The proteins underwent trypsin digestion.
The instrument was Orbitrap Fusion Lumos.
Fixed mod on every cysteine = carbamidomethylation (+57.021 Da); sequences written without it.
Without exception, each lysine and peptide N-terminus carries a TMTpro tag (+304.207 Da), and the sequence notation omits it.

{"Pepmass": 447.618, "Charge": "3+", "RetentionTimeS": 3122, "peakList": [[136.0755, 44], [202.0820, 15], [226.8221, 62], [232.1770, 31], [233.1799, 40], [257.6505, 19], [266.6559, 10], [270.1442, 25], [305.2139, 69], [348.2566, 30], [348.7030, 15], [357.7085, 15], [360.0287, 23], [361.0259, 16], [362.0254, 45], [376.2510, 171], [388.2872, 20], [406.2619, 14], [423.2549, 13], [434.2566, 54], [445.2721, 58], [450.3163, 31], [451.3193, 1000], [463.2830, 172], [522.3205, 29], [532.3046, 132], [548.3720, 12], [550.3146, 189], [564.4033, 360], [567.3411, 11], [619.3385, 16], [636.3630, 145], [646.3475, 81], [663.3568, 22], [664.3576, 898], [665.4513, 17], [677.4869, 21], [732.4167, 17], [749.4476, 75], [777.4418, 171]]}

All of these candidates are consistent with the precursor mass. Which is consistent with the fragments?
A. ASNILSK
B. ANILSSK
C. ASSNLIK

Answer: C
Per candidate, the matched b and y ions number 3 for A, 2 for B and 8 for C.

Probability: 95%
Fragment matches:
y1 451.3193
y2 564.4033
y3 677.4869
b1 376.2510
b2 463.2830
b3 550.3146
b4 664.3576
b5 777.4418
b2-18 445.2721
b3-18 532.3046
b4-18 646.3475
a1 348.2566
a3 522.3205
a4 636.3630
a5 749.4476
internal-SN 202.0820
cleaved tag 305.2139